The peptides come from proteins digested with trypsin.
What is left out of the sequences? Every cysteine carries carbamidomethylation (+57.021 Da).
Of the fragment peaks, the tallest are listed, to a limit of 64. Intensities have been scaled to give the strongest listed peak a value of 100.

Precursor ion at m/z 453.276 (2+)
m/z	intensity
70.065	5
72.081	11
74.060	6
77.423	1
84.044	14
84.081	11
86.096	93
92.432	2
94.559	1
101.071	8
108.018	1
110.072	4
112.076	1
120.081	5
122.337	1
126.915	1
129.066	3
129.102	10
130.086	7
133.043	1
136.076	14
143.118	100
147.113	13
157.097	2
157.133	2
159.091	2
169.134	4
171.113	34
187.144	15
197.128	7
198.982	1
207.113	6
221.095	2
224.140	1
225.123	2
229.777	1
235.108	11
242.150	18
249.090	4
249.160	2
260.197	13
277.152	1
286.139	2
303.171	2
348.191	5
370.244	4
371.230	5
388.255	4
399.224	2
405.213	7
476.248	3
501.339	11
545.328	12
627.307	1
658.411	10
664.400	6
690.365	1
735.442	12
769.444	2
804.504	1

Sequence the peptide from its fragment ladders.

Precursor m/z 453.276 at 2+ works out to 904.537 Da neutral mass.

y series (read from the C-terminus; start 19.018, water plus a proton):
y1 147.113: +128.095 = K
y2 260.197: +113.084 = L/I
y3 388.255: +128.058 = Q
y4 501.339: +113.084 = L/I
y5 664.400: +163.061 = Y
y6 735.442: +71.042 = A
Taking the last y ion from MH+ leaves 170.10 = possibly A + V, or G + L/I

Starting from a proton (1.007), the b series reads from the N-terminus:
b2 171.113: +170.106 = possibly A + V, or G + L/I
b3 242.150: +71.037 = A
b4 405.213: +163.063 = Y

Reading, N- to C-terminus: [170.106]AYLQLK (unresolved stretches are given as masses). Mass does not tell L from I, so L stands for either.

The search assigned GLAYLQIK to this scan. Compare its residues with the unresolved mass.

Gap 170.106 -> GL (170.106)
Total: 904.538 Da calculated, 904.537 Da from the precursor.

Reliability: secure, 99%
Ions assigned:
143.118 a2
86.096 immonium L/I
171.113 b2
242.150 b3
84.044 immonium Q-NH3
136.076 immonium Y
260.197 y2
147.113 y1
735.442 y6
501.339 y4
235.108 int(AY)
84.081 immonium K-NH3
129.102 y1-H2O
101.071 immonium Q
130.086 y1-NH3
405.213 b4
664.400 y5
207.113 int(AY-CO)
371.230 y3-NH3
348.191 int(LAY)
388.255 y3
370.244 y3-H2O
476.248 int(AYLQ)
249.160 int(YL-CO)
224.140 b3-H2O
277.152 int(YL)